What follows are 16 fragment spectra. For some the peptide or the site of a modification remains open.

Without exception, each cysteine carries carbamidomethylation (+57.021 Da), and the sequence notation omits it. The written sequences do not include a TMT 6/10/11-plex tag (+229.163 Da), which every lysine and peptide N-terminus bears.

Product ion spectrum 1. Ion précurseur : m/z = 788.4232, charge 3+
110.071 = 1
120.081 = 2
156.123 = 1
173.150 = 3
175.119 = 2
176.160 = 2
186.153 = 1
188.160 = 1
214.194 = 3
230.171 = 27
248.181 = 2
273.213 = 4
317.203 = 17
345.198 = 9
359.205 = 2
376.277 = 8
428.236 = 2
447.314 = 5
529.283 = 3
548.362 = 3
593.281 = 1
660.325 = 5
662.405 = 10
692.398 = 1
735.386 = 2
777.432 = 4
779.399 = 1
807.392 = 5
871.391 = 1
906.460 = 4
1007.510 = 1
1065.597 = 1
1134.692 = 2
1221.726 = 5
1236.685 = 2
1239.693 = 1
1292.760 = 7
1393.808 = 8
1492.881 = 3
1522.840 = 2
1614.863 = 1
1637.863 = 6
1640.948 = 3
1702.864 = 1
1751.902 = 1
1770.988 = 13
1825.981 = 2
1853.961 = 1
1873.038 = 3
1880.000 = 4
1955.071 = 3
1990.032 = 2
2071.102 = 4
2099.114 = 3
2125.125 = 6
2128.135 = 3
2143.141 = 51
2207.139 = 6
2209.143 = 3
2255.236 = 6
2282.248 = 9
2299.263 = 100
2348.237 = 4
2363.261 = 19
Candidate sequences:
  DM[Oxidation]TMFVTASKDNTAK [very likely]
Modifications: oxidation on M2
Elemental formula: C93[13C]12H174N21[15N]3O32S2
Matched intensity: 42%
Cleavages seen: 12 of 14
Labelled peaks:
ion	m/z
y1	376.277
y2	447.314
y3	548.362
y4	662.405
y5	777.432
y6	1134.692
y7	1221.726
y8	1292.760
y9	1393.808
y10	1492.881
y12	1770.988
b1	345.198
b3	593.281
b5	871.391
y14-CH4SO	1955.071
b2-CH4SO	428.236
b3-CH4SO	529.283
b4-CH4SO	660.325
b5-CH4SO	807.392
b6-CH4SO	906.460
b7-CH4SO	1007.510
b10-CH4SO	1522.840
b11-CH4SO	1637.863
b12-CH4SO	1751.902
a1	317.203
prec	2363.261
Imm-F	120.081
tag ion	230.171

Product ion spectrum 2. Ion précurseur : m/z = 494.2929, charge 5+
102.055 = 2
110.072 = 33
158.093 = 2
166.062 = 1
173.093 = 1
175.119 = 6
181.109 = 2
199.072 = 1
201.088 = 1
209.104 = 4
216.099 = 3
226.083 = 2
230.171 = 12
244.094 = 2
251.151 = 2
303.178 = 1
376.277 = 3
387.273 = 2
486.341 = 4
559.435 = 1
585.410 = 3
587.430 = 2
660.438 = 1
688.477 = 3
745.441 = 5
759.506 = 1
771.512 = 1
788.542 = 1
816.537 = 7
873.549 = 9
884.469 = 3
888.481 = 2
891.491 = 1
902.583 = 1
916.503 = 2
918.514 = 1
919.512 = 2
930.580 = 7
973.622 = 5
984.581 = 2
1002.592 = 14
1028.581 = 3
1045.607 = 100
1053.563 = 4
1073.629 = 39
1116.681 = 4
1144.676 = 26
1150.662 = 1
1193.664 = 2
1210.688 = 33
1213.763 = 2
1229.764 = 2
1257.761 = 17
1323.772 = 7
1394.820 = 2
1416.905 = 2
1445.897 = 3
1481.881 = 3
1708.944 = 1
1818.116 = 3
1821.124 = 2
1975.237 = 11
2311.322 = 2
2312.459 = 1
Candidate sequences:
  KTQNDVLHAENVKAGR [near certain]
Modifications: only the fixed ones
Elemental formula: C98[13C]12H186N29[15N]3O31
Matched intensity: 83%
Cleavages seen: 14 of 15
Labelled peaks:
ion	m/z
y1	175.119
y3	303.178
y4	660.438
y5	759.506
y6	873.549
y7	1002.592
y8	1073.629
y9	1210.688
y10	1323.772
b1	587.430
b2	688.477
b3	816.537
b4	930.580
b5	1045.607
b6	1144.676
b7	1257.761
b8	1394.820
b11	1708.944
y1-NH3	158.093
y7-H2O	984.581
y9-NH3	1193.664
b5-NH3	1028.581
a1	559.435
a3	788.542
a4	902.583
a6	1116.681
a7	1229.764
int(AE-CO)	173.093
int(HA-CO)	181.109
int(AE)	201.088
int(HA)	209.104
int(EN-CO)	216.099
int(EN-H2O)	226.083
int(EN)	244.094
int(LH)	251.151
Imm-E	102.055
Imm-H	110.072
tag ion	230.171

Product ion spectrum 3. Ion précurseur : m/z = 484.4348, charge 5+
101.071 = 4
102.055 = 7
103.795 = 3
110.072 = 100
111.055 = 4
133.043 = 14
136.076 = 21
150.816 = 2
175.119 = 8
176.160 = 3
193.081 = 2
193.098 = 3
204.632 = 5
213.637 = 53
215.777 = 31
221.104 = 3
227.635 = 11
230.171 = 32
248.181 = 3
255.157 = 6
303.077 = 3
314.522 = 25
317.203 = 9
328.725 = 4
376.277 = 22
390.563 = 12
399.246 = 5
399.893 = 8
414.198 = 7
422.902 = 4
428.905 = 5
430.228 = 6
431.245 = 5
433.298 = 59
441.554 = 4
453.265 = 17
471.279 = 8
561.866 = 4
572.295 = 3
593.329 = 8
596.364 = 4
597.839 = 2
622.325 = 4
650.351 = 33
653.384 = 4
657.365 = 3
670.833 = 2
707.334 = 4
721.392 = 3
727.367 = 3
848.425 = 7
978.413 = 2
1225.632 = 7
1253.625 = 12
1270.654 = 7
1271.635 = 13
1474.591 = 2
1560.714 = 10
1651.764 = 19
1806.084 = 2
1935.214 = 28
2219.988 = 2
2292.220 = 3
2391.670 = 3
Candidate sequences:
  SHTGDRPYQCEHAGCGK [near certain]
Modifications: only the fixed ones
Elemental formula: C94[13C]8H158N30[15N]2O32S2
Matched intensity: 51%
Cleavages seen: 10 of 16
Labelled peaks:
ion	m/z
y1	376.277
y2	433.298
y3	593.329
y4	650.351
y5	721.392
b1	317.203
b2++	227.635
b8++	572.295
b9	1271.635
b11	1560.714
b9-H2O	1253.625
b10-H2O++	707.334
Imm-Q	101.071
Imm-E	102.055
Imm-H	110.072
Imm-C(cam)	133.043
Imm-Y	136.076
tag ion	230.171

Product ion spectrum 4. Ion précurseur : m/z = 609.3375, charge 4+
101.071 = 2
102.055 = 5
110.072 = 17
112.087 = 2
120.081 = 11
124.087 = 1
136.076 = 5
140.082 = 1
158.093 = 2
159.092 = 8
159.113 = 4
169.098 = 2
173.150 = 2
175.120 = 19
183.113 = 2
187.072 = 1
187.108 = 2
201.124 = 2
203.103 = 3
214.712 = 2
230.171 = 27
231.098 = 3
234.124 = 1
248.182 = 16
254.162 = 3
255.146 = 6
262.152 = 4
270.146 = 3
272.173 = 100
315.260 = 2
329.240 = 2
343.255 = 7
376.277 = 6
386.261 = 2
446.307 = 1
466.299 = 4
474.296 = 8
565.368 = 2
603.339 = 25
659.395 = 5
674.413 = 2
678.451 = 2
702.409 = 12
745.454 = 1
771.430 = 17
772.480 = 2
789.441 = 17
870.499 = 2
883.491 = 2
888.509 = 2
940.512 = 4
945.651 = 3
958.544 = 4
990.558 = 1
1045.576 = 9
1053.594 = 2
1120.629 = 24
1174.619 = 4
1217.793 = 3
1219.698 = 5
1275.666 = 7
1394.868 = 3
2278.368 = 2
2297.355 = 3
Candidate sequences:
  LMEVSVTESGEIKSVDPR [very likely]
Modifications: only the fixed ones
Elemental formula: C99[13C]8H182N24[15N]2O35S
Matched intensity: 62%
Cleavages seen: 8 of 17
Labelled peaks:
ion	m/z
y1	175.120
y2	272.173
b1	343.255
b2	474.296
b3	603.339
b4	702.409
b5	789.441
b6	888.509
y1-NH3	158.093
y2-H2O	254.162
y2-NH3	255.146
b5-H2O	771.430
b6-H2O	870.499
a1	315.260
a4	674.413
int(VS-CO)	159.113
int(VS-H2O)	169.098
int(VT-H2O)	183.113
int(GE)	187.072
int(VS)	187.108
int(VT)	201.124
int(TE-CO)	203.103
int(TE)	231.098
int(KSVD)	659.395
Imm-E	102.055
Imm-R-NH3	112.087
tag ion	230.171

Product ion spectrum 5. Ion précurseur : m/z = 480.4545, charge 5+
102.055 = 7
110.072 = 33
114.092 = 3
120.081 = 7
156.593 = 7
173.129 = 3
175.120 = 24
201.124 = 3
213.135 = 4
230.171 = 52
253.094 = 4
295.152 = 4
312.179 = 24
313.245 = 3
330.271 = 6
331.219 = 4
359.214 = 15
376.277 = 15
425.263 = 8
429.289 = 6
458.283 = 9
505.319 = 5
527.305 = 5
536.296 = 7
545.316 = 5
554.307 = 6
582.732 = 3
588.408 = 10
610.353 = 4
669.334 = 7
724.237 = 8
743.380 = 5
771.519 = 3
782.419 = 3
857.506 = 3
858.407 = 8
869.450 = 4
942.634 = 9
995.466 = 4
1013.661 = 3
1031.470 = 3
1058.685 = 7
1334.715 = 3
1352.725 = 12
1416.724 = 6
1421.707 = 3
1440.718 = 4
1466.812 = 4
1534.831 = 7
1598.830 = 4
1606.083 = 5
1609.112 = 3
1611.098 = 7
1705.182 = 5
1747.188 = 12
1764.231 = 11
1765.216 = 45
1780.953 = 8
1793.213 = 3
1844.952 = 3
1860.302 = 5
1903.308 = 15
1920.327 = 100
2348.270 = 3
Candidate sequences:
  EVSM[Oxidation]DDHKLSLDELHR [near certain]
Modifications: oxidation on M4
Elemental formula: C96[13C]8H170N26[15N]2O34S
Matched intensity: 45%
Cleavages seen: 11 of 15
Labelled peaks:
ion	m/z
y1	175.120
y2	312.179
y2++	156.593
y3	425.263
y3++	213.135
y4	554.307
y5	669.334
y6	782.419
y7	869.450
b1	359.214
b2	458.283
b3	545.316
b8	1416.724
b12	1844.952
y2-NH3	295.152
y4-H2O	536.296
b3-H2O	527.305
b5-CH4SO	743.380
b6-CH4SO	858.407
b7-CH4SO	995.466
b8-CH4SO	1352.725
b10-H2O	1598.830
b12-CH4SO	1780.953
a1	331.219
int(DHK)	610.353
Imm-E	102.055
Imm-H	110.072
tag ion	230.171

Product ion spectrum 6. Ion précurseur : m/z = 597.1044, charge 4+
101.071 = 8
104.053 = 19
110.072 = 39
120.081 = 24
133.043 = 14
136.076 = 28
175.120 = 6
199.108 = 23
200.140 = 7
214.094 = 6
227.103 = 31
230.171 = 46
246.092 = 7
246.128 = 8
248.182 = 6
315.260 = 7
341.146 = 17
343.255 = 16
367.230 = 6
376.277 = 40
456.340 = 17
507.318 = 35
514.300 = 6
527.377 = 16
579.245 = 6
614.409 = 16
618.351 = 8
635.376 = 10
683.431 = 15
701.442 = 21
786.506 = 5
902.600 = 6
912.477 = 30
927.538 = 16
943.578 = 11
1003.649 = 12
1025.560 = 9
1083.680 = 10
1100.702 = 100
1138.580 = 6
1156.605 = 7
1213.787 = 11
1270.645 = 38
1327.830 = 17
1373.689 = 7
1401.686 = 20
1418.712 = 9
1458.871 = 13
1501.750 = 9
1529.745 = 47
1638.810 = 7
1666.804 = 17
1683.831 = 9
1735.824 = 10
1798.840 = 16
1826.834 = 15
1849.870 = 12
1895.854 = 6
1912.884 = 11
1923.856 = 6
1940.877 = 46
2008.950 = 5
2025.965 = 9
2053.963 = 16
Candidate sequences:
  IIASSPEMNLPTVSALRK [near certain]
Modifications: only the fixed ones
Elemental formula: C100[13C]8H187N25[15N]2O30S
Matched intensity: 37%
Cleavages seen: 12 of 17
Labelled peaks:
ion	m/z
y1	376.277
y6	902.600
y7	1003.649
y8	1100.702
y9	1213.787
y10	1327.830
y11	1458.871
b1	343.255
b2	456.340
b3	527.377
b4	614.409
b5	701.442
b7	927.538
y5-NH3	786.506
y8-NH3	1083.680
b5-H2O	683.431
a1	315.260
Imm-M	104.053
tag ion	230.171

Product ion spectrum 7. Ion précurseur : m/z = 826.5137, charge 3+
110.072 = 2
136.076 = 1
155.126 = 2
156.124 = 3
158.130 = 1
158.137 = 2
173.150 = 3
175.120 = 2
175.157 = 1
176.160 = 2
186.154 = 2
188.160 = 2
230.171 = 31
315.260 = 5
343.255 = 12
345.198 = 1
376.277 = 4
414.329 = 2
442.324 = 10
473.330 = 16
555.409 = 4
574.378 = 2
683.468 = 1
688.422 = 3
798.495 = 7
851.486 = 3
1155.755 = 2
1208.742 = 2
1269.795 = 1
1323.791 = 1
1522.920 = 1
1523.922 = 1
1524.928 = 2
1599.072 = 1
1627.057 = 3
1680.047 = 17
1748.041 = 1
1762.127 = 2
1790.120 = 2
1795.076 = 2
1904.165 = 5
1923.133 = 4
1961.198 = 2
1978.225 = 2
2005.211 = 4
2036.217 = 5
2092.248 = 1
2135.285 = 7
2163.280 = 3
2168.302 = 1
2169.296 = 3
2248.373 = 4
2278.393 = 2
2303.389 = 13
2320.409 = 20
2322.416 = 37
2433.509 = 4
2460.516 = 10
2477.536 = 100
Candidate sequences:
  LVIQDKNKYNTPK [near certain]
Modifications: only the fixed ones
Elemental formula: C102[13C]16H197N23[15N]4O29
Matched intensity: 66%
Cleavages seen: 12 of 12
Labelled peaks:
ion	m/z
y1	376.277
y2	473.330
y3	574.378
y4	688.422
y5	851.486
y6	1208.742
y8	1680.047
y9	1795.076
y10	1923.133
y11	2036.217
y12	2135.285
b1	343.255
b2	442.324
b3	555.409
b4	683.468
b5	798.495
b6	1155.755
b7	1269.795
b8	1627.057
b9	1790.120
b10	1904.165
b11	2005.211
a1	315.260
a2	414.329
a9	1762.127
prec	2477.536
Imm-Y	136.076
tag ion	230.171

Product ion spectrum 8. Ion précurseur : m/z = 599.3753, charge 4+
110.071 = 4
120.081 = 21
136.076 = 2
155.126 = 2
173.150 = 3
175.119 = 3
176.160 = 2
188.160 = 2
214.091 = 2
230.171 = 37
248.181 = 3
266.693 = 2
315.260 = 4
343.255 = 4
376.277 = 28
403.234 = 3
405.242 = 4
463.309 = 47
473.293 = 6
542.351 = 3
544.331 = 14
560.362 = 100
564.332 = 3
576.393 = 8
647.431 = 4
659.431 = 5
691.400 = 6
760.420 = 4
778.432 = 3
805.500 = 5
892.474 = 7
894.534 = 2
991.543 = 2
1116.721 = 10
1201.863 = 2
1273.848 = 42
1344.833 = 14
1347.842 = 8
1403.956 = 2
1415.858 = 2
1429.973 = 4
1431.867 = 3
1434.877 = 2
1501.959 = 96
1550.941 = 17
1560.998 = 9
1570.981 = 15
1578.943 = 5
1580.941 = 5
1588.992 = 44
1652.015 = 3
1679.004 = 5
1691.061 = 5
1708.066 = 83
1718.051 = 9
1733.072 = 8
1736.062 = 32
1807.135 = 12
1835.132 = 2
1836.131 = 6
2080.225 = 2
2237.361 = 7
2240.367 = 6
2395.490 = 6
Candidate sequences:
  ITKKDIDSFVPSK [near certain]
Modifications: only the fixed ones
Elemental formula: C99[13C]16H192N20[15N]4O29
Matched intensity: 74%
Cleavages seen: 8 of 12
Labelled peaks:
ion	m/z
y1	376.277
y2	463.309
y3	560.362
y4	659.431
b1	343.255
b5	1273.848
b7	1501.959
b8	1588.992
b9	1736.062
b10	1835.132
y3-H2O	542.351
b8-H2O	1570.981
b9-H2O	1718.051
a1	315.260
a8	1560.998
a9	1708.066
a10	1807.135
int(KD)	473.293
Imm-F	120.081
tag ion	230.171

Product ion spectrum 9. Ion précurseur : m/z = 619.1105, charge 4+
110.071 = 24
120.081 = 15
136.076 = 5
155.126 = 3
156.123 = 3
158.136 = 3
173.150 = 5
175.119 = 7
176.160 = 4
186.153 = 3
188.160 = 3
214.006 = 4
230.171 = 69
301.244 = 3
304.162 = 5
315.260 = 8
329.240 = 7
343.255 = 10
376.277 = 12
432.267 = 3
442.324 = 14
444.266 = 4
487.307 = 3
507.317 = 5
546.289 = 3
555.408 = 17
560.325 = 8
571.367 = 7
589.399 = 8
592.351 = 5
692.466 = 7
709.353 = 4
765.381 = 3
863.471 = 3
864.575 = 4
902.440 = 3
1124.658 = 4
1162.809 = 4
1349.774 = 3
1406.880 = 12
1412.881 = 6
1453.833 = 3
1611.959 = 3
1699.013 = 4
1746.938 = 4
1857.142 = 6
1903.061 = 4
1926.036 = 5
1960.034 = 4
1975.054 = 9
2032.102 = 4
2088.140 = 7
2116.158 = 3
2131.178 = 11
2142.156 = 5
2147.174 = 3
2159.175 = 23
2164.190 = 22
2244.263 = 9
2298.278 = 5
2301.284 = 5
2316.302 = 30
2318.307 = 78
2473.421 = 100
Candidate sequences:
  IVEYEKEMEKMK [very likely]
Modifications: only the fixed ones
Elemental formula: C100[13C]16H193N19[15N]4O30S2
Matched intensity: 39%
Cleavages seen: 8 of 11
Labelled peaks:
ion	m/z
y1	376.277
y2	507.317
y3	864.575
y5	1124.658
y9	1903.061
y10	2032.102
y11	2131.178
b1	343.255
b2	442.324
b3	571.367
b5	863.471
b7	1349.774
a1	315.260
prec	2473.421
Imm-Y	136.076
tag ion	230.171

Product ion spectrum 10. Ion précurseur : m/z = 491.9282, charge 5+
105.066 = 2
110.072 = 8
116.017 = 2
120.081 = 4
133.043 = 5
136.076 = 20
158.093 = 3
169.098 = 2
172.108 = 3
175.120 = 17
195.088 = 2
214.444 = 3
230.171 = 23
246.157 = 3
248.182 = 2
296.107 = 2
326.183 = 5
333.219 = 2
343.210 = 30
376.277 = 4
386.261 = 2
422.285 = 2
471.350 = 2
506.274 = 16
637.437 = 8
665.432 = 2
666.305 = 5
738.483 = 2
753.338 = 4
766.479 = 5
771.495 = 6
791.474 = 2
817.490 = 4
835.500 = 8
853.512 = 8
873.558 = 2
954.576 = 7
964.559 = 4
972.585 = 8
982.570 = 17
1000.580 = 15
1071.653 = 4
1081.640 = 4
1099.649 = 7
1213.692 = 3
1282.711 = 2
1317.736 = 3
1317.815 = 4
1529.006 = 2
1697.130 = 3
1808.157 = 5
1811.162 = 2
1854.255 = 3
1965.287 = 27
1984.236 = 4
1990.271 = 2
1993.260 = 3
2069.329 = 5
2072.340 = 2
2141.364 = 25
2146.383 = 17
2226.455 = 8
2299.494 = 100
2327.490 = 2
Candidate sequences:
  AGGTKPKKPVGAAK [toss-up]
Labelled peaks:
ion	m/z
y1	376.277
y6	771.495
b5	873.558
tag ion	230.171

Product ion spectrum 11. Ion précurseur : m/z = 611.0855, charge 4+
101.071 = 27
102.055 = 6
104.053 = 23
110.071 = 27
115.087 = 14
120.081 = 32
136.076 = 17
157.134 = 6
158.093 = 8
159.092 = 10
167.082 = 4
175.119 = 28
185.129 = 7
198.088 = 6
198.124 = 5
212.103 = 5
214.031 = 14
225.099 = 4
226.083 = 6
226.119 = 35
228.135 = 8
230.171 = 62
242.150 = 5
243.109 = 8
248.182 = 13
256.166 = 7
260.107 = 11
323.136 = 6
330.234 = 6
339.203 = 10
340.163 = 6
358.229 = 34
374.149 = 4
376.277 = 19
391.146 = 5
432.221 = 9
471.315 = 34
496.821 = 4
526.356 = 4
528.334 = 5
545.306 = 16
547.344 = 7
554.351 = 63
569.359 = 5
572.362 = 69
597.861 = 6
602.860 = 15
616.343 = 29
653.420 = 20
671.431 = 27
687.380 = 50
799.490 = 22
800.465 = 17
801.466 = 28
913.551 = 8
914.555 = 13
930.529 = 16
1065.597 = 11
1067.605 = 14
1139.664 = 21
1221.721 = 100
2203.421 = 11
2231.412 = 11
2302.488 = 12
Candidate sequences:
  QLTVQMMQNPQILAALQER [near certain]
Modifications: only the fixed ones
Elemental formula: C102[13C]4H182N29[15N]O31S2
Matched intensity: 61%
Cleavages seen: 13 of 18
Labelled peaks:
ion	m/z
y1	175.119
y3	432.221
y4	545.306
y5	616.343
y6	687.380
y7	800.465
y8	913.551
b1	358.229
b2	471.315
b3	572.362
b4	671.431
b5	799.490
b6	930.529
y1-NH3	158.093
b3-H2O	554.351
b4-H2O	653.420
a1	330.234
int(LA-CO)	157.134
int(LA)	185.129
int(PQ-CO)	198.124
int(NP)	212.103
int(PQ)	226.119
int(VQ)	228.135
int(QI)	242.150
int(QN)	243.109
int(LAA)	256.166
int(QM)	260.107
int(PQI)	339.203
int(QNP)	340.163
int(MQN)	374.149
int(QMM)	391.146
Imm-Q	101.071
Imm-E	102.055
Imm-M	104.053
tag ion	230.171

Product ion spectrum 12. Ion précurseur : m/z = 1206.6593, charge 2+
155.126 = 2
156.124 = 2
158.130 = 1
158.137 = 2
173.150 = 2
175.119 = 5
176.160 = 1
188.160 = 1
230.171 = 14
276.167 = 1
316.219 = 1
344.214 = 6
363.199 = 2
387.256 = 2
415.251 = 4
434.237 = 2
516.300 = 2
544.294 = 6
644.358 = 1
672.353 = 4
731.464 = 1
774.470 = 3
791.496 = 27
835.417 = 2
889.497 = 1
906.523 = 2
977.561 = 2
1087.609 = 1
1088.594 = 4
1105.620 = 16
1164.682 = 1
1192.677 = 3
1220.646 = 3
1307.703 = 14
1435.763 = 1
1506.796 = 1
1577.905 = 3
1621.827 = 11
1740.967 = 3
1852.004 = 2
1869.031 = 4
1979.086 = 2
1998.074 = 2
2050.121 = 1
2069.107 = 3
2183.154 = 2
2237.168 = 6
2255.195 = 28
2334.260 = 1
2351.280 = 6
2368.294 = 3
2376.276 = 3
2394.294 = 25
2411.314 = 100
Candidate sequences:
  NAEQYKDQADKASTR [near certain]
Modifications: only the fixed ones
Elemental formula: C94[13C]12H173N26[15N]3O34
Matched intensity: 46%
Cleavages seen: 14 of 14
Labelled peaks:
ion	m/z
y1	175.119
y2	276.167
y3	363.199
y4	434.237
y5	791.496
y6	906.523
y7	977.561
y8	1105.620
y9	1220.646
y10	1577.905
y11	1740.967
y12	1869.031
y13	1998.074
y14	2069.107
b1	344.214
b2	415.251
b3	544.294
b4	672.353
b5	835.417
b6	1192.677
b7	1307.703
b8	1435.763
b9	1506.796
b10	1621.827
b11	1979.086
b12	2050.121
y5-NH3	774.470
y6-NH3	889.497
y8-H2O	1087.609
y8-NH3	1088.594
y12-NH3	1852.004
a1	316.219
a2	387.256
a3	516.300
a4	644.358
a6	1164.682
tag ion	230.171

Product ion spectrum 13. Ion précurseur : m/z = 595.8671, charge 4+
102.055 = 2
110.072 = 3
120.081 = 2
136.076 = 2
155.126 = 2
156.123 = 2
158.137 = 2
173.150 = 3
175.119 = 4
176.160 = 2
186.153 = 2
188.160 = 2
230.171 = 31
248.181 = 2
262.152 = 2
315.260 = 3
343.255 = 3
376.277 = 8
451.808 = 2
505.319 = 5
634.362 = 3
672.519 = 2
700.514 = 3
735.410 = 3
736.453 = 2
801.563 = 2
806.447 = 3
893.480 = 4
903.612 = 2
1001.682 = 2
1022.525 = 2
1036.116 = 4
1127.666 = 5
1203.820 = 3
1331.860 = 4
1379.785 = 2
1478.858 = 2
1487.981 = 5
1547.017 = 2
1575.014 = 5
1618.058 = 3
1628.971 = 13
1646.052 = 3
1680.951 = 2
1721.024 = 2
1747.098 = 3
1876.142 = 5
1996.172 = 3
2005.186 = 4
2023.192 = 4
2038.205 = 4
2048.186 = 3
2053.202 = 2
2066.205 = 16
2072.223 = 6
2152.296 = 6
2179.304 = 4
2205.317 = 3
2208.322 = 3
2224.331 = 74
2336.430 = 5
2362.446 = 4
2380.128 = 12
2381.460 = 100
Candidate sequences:
  IKTTVKESATEEK [near certain]
Modifications: only the fixed ones
Elemental formula: C94[13C]16H190N20[15N]4O32
Matched intensity: 28%
Cleavages seen: 12 of 12
Labelled peaks:
ion	m/z
y1	376.277
y2	505.319
y3	634.362
y4	735.410
y5	806.447
y6	893.480
y7	1022.525
y8	1379.785
y9	1478.858
y11	1680.951
y12	2038.205
b1	343.255
b2	700.514
b3	801.563
b4++	451.808
b5	1001.682
b7	1487.981
b8	1575.014
b9	1646.052
b10	1747.098
b11	1876.142
b12	2005.186
a1	315.260
a2	672.519
a8	1547.017
a9	1618.058
Imm-E	102.055
tag ion	230.171

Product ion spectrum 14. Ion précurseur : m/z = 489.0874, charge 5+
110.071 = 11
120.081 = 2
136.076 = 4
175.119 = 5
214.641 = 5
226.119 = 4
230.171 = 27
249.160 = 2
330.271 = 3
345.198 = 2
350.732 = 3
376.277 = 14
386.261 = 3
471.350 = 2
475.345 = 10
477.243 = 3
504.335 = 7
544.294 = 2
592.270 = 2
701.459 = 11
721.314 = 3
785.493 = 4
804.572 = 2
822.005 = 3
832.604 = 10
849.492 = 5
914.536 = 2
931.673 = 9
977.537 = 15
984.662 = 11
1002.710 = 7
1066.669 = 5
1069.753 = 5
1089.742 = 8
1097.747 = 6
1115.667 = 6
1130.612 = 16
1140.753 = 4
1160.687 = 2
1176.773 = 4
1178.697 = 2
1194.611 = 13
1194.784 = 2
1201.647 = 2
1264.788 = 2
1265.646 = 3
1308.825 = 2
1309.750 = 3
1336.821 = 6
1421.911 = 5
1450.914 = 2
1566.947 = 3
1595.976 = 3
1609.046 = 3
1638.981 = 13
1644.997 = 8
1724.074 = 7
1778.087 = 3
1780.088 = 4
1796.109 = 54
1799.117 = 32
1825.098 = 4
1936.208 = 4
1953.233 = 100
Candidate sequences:
  KM[Oxidation]DETDASSAVKVK [near certain]
Modifications: oxidation on M2
Elemental formula: C94[13C]16H189N21[15N]4O33S
Matched intensity: 26%
Cleavages seen: 9 of 13
Labelled peaks:
ion	m/z
y1	376.277
y2	475.345
y3	832.604
y4	931.673
y5	1002.710
y6	1089.742
y7	1176.773
b3	849.492
b6	1194.611
b7	1265.646
b3-CH4SO	785.493
b4-CH4SO	914.536
b6-CH4SO	1130.612
b7-CH4SO	1201.647
tag ion	230.171

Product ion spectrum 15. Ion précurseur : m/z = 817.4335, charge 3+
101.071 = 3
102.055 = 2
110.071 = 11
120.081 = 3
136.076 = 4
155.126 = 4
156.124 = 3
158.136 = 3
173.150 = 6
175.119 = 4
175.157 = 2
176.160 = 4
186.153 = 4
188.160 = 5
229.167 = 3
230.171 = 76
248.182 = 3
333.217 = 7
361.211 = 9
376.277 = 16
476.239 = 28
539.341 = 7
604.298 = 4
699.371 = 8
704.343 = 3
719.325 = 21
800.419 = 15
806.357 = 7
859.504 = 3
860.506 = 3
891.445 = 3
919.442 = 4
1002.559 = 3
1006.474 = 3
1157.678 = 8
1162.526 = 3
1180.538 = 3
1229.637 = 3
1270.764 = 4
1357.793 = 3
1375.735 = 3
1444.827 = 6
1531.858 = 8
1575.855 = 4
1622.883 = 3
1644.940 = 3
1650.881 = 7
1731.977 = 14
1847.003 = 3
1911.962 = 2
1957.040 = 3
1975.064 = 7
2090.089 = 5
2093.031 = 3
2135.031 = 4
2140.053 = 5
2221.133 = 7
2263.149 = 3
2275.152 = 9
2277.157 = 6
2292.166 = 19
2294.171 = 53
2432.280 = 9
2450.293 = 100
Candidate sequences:
  MDQDSLSSSLKTCYK [near certain]
Modifications: only the fixed ones
Elemental formula: C96[13C]12H179N22[15N]3O34S2
Matched intensity: 67%
Cleavages seen: 14 of 14
Labelled peaks:
ion	m/z
y1	376.277
y2	539.341
y3	699.371
y4	800.419
y5	1157.678
y6	1270.764
y7	1357.793
y8	1444.827
y9	1531.858
y10	1644.940
y11	1731.977
y12	1847.003
y13	1975.064
y14	2090.089
b1	361.211
b2	476.239
b3	604.298
b4	719.325
b5	806.357
b6	919.442
b7	1006.474
b9	1180.538
b11	1650.881
b13	1911.962
y13-H2O	1957.040
b9-H2O	1162.526
a1	333.217
a6	891.445
a11	1622.883
prec	2450.293
Imm-Q	101.071
Imm-Y	136.076
tag ion	230.171

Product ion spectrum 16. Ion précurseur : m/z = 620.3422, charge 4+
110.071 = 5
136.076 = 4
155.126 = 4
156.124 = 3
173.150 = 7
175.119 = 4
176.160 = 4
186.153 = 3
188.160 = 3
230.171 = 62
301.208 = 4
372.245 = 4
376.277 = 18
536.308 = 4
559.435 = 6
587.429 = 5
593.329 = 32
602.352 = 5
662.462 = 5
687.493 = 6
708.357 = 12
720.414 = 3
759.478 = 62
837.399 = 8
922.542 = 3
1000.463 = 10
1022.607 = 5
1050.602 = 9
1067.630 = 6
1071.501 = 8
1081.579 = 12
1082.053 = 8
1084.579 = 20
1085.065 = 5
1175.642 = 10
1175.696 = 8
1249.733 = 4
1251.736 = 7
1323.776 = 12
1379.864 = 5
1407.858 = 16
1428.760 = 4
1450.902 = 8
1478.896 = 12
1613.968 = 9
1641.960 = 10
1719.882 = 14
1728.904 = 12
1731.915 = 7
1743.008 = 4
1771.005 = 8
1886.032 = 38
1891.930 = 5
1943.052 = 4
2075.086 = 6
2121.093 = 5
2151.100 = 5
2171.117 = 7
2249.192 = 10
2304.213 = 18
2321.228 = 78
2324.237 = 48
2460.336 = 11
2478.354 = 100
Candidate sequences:
  KGDYQKAYEDGCK [near certain]
Modifications: only the fixed ones
Elemental formula: C98[13C]16H180N22[15N]4O32S
Matched intensity: 58%
Cleavages seen: 11 of 12
Labelled peaks:
ion	m/z
y1	376.277
y2	536.308
y3	593.329
y4	708.357
y5	837.399
y6	1000.463
y7	1071.501
y8	1428.760
y10	1719.882
y12	1891.930
b1	587.429
b3	759.478
b4	922.542
b5	1050.602
b6	1407.858
b7	1478.896
b8	1641.960
b9	1771.005
b10	1886.032
b11	1943.052
a1	559.435
a5	1022.607
a6	1379.864
a7	1450.902
a8	1613.968
a9	1743.008
prec	2478.354
Imm-Y	136.076
tag ion	230.171

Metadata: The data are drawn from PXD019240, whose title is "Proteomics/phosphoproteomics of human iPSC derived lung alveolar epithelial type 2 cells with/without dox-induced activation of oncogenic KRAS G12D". Species sampled: Homo sapiens. Tryptic digestion, TMT 10-plex labelling of eight samples, pooling, basic reversed-phase HPLC into 12 fractions; each fraction analysed directly for proteome and after phosphopeptide enrichment; HCD on Q Exactive HF-X; MaxQuant/Andromeda peak lists. Digestion protease: trypsin. Mass spectrometer: Q Exactive HF-X. Multiply charged fragments may be listed at their singly charged m/z, since the data were charge-deconvoluted.